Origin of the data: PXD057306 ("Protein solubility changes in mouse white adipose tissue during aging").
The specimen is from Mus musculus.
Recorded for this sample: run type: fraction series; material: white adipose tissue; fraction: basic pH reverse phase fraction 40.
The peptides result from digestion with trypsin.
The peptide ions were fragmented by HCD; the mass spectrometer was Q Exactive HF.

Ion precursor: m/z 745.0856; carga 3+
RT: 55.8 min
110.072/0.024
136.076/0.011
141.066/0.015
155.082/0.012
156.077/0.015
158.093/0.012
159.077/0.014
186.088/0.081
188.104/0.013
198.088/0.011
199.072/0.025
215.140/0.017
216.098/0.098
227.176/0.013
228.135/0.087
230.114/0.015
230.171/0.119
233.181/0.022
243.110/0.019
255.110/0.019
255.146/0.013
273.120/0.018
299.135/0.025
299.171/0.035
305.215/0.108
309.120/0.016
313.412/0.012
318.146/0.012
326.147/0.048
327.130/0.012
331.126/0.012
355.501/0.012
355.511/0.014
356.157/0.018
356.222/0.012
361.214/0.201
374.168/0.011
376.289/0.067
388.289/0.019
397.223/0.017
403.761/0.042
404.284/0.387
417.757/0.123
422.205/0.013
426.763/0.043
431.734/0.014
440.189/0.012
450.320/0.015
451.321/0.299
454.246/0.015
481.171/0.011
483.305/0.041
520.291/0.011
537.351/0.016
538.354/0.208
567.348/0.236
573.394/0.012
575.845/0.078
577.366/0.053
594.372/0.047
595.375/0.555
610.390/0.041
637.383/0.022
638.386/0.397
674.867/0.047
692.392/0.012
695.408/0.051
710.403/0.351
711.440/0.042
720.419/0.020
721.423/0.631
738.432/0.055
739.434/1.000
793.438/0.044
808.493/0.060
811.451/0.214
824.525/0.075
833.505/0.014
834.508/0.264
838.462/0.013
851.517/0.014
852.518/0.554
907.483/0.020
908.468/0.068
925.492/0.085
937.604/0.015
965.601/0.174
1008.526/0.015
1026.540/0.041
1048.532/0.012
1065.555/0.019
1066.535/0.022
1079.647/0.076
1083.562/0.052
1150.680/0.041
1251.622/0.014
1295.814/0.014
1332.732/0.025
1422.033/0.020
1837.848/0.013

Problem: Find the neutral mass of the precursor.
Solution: The neutral mass is 2232.235 Da, from (m/z − 1.00728) × 3.

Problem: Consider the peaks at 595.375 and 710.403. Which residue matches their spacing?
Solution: For a gap of 115.028, the match is aspartate (D), with residue mass 115.027.

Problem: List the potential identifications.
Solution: [+304.2071]-VYATILNAGTNTDGSK[+304.2071]
Probability: 0.99

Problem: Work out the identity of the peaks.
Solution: [(136.076, "imm Y"), (141.066, "GT-H2O internal"), (158.093, "NA-CO internal"), (159.077, "GT internal"), (186.088, "NA internal"), (188.104, "TN-CO internal"), (198.088, "TN-H2O internal"), (215.140, "TI internal"), (216.098, "TN internal"), (227.176, "IL internal"), (228.135, "LN internal"), (230.114, "AGT internal"), (243.110, "NAG internal"), (255.110, "GTN-H2O internal"), (273.120, "GTN internal"), (299.171, "LNA internal"), (305.215, "tag ion"), (331.126, "NTD internal"), (374.168, "GTNT internal"), (376.289, "a1+"), (397.223, "y5-H2O++"), (404.284, "b1+"), (451.321, "y1+"), (454.246, "y6-H2O++"), (538.354, "y2+"), (567.348, "b2+"), (577.366, "y3-H2O+"), (595.375, "y3+"), (610.390, "a3+"), (638.386, "b3+"), (692.392, "y4-H2O+"), (710.403, "y4+"), (711.440, "a4+"), (721.423, "b4-H2O+"), (739.434, "b4+"), (793.438, "y5-H2O+"), (811.451, "y5+"), (824.525, "a5+"), (834.508, "b5-H2O+"), (852.518, "b5+"), (907.483, "y6-H2O+"), (908.468, "y6-NH3+"), (925.492, "y6+"), (937.604, "a6+"), (965.601, "b6+"), (1008.526, "y7-H2O+"), (1026.540, "y7+"), (1065.555, "y8-H2O+"), (1066.535, "y8-NH3+"), (1079.647, "b7+"), (1083.562, "y8+"), (1150.680, "b8+"), (1251.622, "y10-NH3+")]

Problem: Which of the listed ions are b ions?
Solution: b1, b2, b3, b4, b5, b6, b7 and b8.

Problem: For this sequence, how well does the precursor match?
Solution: A theoretical m/z of 745.0822 puts the error at +4.6 ppm.